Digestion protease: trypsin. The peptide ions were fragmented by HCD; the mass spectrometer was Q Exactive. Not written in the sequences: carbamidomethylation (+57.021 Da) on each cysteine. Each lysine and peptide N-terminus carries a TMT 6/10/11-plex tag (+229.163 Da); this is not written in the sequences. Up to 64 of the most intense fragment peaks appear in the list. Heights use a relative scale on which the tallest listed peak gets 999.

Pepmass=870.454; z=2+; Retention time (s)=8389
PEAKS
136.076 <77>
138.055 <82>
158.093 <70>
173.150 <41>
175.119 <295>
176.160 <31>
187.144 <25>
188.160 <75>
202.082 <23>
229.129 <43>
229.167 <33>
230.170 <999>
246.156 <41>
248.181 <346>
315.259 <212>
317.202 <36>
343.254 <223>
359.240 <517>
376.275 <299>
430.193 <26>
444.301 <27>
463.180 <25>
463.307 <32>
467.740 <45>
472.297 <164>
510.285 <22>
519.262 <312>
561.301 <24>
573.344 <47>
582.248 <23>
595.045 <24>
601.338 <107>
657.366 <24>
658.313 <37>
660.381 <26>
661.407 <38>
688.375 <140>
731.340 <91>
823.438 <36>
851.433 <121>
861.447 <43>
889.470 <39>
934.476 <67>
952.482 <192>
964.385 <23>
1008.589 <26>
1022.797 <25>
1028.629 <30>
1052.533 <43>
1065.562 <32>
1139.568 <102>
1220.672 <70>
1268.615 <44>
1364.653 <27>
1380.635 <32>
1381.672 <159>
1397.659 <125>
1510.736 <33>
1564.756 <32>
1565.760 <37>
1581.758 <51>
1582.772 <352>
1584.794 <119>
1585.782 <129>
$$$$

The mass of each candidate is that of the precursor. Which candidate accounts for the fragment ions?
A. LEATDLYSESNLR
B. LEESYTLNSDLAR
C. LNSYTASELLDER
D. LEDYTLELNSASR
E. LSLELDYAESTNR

Candidate B.

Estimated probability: 99%
Identified fragments: 175.119 y1 | 246.156 y2 | 359.240 y3 | 561.301 y5 | 889.470 y8 | 1052.533 y9 | 1139.568 y10 | 1268.615 y11 | 1397.659 y12 | 343.254 b1 | 472.297 b2 | 601.338 b3 | 688.375 b4 | 851.433 b5 | 952.482 b6 | 1065.562 b7 | 1381.672 b10 | 158.093 y1-17 | 229.129 y2-17 | 658.313 y6-17 | 1380.635 y12-17 | 934.476 b6-18 | 1364.653 b10-17 | 315.259 a1 | 444.301 a2 | 573.344 a3 | 660.381 a4 | 823.438 a5 | 861.447 parent-18^2 | 202.082 int. NS | 430.193 int. LNSD | 136.076 immonium Y | 230.170 tag ion